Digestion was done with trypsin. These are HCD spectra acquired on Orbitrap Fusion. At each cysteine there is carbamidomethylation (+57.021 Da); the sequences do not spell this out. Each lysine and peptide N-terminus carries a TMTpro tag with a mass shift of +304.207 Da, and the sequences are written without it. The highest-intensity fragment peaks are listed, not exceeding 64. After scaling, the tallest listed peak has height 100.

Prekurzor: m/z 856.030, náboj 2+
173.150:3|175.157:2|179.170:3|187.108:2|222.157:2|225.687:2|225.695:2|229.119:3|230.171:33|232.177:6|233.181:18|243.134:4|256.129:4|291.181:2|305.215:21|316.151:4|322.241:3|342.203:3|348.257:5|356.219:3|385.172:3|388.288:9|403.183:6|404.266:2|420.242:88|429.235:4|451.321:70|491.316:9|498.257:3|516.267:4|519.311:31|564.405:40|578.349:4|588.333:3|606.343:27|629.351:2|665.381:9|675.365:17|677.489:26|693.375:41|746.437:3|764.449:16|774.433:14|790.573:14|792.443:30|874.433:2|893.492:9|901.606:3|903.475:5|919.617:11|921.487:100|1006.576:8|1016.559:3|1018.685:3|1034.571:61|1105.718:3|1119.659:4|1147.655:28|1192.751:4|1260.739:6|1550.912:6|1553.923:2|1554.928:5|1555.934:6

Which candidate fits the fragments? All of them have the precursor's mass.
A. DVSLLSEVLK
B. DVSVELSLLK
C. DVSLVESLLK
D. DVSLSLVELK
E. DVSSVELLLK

E: DVSSVELLLK. Matches (b and y ions) = 9 for A, 11 for B, 11 for C, 9 for D and 17 for E.

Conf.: 99%
Identified fragments:
b_6	921.487
b_1	420.242
y_1	451.321
b_7	1034.571
b_4	693.375
y_2	564.405
b_2	519.311
b_5	792.443
b_8	1147.655
b_3	606.343
y_3	677.489
whole tag	305.215
b_4-18	675.365
a_5	764.449
y_4	790.573
b_5-18	774.433
y_5	919.617
a_2	491.316
a_6	893.492
a_4	665.381
a_7	1006.576
b_9	1260.739
internal SSVE	403.183
b_6-18	903.475
internal SVEL	429.235
a_3	578.349
internal EL	243.134
internal SVE	316.151
y_8	1192.751
a_8	1119.659
b_7-18	1016.559
b_3-18	588.333
y_6	1018.685
internal VE	229.119
internal VEL	342.203
y_5-18	901.606
internal ELL	356.219
y_7	1105.718
internal VS	187.108